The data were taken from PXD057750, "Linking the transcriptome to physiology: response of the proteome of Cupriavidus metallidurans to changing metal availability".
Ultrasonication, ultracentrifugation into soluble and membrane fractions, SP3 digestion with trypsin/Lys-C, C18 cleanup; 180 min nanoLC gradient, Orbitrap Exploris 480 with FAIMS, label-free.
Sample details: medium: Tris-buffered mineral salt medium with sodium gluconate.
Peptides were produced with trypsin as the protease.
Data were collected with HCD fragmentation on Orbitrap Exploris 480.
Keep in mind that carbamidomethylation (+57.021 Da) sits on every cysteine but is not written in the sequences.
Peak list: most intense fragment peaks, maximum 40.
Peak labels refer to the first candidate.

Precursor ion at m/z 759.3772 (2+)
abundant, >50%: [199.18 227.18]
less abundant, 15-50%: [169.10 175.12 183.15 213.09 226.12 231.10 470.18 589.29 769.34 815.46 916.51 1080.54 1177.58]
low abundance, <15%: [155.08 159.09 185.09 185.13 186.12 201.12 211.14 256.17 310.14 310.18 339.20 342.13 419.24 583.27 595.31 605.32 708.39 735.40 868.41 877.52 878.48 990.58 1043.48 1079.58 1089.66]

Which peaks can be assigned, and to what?
y1 at 175.12 | y3 at 419.24 | y4 at 605.32 | y6 at 815.46 | y7 at 916.51 | y8 at 1079.58 | b3 at 310.14 | immonium W at 159.09

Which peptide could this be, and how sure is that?
(-17.03)-QPTEYTPLWLMR
Confidence in the match: very strong, 99%

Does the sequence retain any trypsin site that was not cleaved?
None.

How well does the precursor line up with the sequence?
The theoretical m/z is 759.3765, which gives an error of +0.9 ppm.

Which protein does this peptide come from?
Uroporphyrinogen decarboxylase (hemE, Q1LHL3), residues 16 to 27.

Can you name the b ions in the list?
b3.